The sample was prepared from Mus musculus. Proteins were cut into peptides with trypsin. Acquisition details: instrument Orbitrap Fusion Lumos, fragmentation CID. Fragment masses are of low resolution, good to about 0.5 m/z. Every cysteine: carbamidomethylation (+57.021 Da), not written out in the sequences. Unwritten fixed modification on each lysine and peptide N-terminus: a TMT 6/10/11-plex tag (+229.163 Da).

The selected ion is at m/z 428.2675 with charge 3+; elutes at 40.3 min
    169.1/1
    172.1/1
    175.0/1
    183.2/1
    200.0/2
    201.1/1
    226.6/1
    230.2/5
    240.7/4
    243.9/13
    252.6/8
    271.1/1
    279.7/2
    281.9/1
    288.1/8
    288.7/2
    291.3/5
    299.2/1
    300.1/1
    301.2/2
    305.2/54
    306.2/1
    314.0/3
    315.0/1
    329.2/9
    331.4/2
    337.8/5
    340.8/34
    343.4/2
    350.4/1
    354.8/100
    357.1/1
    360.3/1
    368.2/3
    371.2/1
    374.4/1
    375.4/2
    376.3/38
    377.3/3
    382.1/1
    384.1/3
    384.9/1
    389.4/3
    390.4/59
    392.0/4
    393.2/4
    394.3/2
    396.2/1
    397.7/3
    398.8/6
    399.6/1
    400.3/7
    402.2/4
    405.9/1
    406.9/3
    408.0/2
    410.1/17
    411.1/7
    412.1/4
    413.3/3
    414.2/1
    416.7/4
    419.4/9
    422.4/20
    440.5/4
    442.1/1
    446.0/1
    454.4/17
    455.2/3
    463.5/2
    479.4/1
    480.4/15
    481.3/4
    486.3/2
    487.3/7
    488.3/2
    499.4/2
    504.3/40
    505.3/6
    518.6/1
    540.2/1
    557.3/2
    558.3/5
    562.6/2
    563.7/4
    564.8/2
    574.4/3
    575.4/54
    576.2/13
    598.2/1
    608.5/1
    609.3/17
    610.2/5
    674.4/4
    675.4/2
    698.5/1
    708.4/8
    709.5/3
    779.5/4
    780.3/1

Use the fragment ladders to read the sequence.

Precursor (3+) at m/z 428.2675: neutral mass 1281.781 Da.

y series, C-terminal residue first, counted from water plus a proton (19.018):
y1 376.3: +357.3 = K(+229.16)
y2 504.3: +128.0 = Q
y3 575.4: +71.1 = A
y4 674.4: +99.0 = V
Mass difference, last y ion to MH+: 608.4 = a gap that this step does not resolve

The b ladder begins at 1.007 (a proton) and is read from the N-terminus:
b2 480.4: +479.4 = a gap consistent with H + L/I, or S + Y, after taking off the terminal +229.16
b3 609.3: +128.9 = E
b4 708.4: +99.1 = V
b5 779.5: +71.1 = A
Step from the final b ion to the whole peptide (MH+ - H2O): 485.3 = a gap consistent with K(+229.16) + Q

Result: [479.4]EVAQK, incomplete where a mass is shown.

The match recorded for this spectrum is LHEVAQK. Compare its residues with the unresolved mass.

[+229.1629]-LH accounts for the 479.4 gap (calc. 479.306).
Peptide mass: 1281.781 Da (calculated).

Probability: 0.99
Annotated peaks: 376.3 y1 | 504.3 y2 | 575.4 y3 | 674.4 y4 | 337.8 y4++ | 480.4 b2 | 609.3 b3 | 305.2 b3++ | 708.4 b4 | 354.8 b4++ | 779.5 b5 | 390.4 b5++ | 454.4 b6++ | 486.3 y2-H2O | 558.3 y3-NH3 | 422.4 parent-H2O+++ | 377.3 y1 iso1 | 481.3 b2 iso1 | 505.3 y2 iso1 | 576.2 y3 iso1 | 610.2 b3 iso1 | 675.4 y4 iso1 | 709.5 b4 iso1